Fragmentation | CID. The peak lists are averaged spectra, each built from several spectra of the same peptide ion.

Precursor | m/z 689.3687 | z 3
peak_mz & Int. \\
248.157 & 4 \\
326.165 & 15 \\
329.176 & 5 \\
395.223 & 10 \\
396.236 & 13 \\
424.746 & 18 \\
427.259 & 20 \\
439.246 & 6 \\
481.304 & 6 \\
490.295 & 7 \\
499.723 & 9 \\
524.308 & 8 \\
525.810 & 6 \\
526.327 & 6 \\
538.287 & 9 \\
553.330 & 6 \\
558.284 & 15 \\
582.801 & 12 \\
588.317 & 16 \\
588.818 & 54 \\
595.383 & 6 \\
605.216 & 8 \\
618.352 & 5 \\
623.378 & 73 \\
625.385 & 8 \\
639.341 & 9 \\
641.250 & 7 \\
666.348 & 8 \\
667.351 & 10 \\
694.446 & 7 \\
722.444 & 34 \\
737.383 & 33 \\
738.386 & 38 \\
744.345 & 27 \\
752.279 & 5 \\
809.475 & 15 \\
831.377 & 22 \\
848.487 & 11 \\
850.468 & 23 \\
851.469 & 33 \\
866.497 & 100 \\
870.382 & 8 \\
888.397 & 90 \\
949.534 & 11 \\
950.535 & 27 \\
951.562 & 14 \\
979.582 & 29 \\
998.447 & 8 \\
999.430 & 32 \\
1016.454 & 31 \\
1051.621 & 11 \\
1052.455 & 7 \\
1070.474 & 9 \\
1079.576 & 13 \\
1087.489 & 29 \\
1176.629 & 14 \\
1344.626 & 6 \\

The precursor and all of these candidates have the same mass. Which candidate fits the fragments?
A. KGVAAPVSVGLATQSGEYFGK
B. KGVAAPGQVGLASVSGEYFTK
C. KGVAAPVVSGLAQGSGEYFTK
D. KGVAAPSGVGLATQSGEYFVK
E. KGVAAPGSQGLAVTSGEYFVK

C, sequence KGVAAPVVSGLAQGSGEYFTK. The number of matched b and y ions is 10 for A, 8 for B, 19 for C, 2 for D and 2 for E.

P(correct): 99%
Annotation:
248.16	y2
395.22	y3
558.28	y4
744.35	y6
831.38	y7
888.40	y8
1016.45	y9
1087.49	y10
1344.63	y13
427.26	b5
524.31	b6
623.38	b7
722.44	b8
809.48	b9
866.50	b10
979.58	b11
490.30	b11++
525.81	b12++
618.35	b14++
870.38	y8-H2O
998.45	y9-H2O
999.43	y9-NH3
499.72	y9-H2O++
396.24	b9-H2O++
848.49	b10-H2O
424.75	b10-H2O++
595.38	a7
694.45	a8
329.18	internal-SGLA
553.33	internal-PVVSGL